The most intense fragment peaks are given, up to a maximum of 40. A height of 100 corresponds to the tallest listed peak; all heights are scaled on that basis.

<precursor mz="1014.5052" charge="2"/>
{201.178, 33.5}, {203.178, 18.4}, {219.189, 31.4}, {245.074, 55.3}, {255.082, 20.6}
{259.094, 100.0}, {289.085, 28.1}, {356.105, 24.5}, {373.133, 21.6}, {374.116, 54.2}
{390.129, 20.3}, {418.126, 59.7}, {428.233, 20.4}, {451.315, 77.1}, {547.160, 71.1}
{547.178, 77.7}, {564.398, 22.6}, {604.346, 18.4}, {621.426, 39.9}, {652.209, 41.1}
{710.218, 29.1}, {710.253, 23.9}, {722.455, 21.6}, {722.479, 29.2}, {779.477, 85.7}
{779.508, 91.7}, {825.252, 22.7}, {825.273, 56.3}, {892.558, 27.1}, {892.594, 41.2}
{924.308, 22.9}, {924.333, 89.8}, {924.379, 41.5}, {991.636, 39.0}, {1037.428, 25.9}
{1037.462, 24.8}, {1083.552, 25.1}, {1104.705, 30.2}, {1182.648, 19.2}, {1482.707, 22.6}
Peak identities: y1 (451.315); y2 (564.398); y3 (621.426); y4 (722.479); y5 (779.508); y6 (892.594); y7 (991.636); b2 (289.085); b3 (418.126); b4 (547.178); b6 (825.252); b7 (924.333); b8 (1037.428); a3 (390.129); int EE (259.094)
Shortlist:
* [Acetyl]-MDEEYDVIVLGTGLK[iTRAQ8plex] (prob. 99%)
PTMs: acetylation on the N-terminus and an iTRAQ 8-plex tag on K15
Formula: C83[13C]7H146N19[15N]O30S
Monoisotopic mass: 2027.0440 Da
Intensity explained: 48%
Backbone bonds with an ion: 12 of 14
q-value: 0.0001
Order not fixed by the main ion series: M1-D2, Y5-D6

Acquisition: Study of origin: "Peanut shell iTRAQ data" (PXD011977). Origin (species): Arachis hypogaea. Conditions of this sample: run type: fraction series; material: shell; extract: high-pH reversed-phase peptide fraction; itraq channels: mixed treatment conditions. Proteins were cut into peptides with trypsin. The measurements were made on TripleTOF 5600.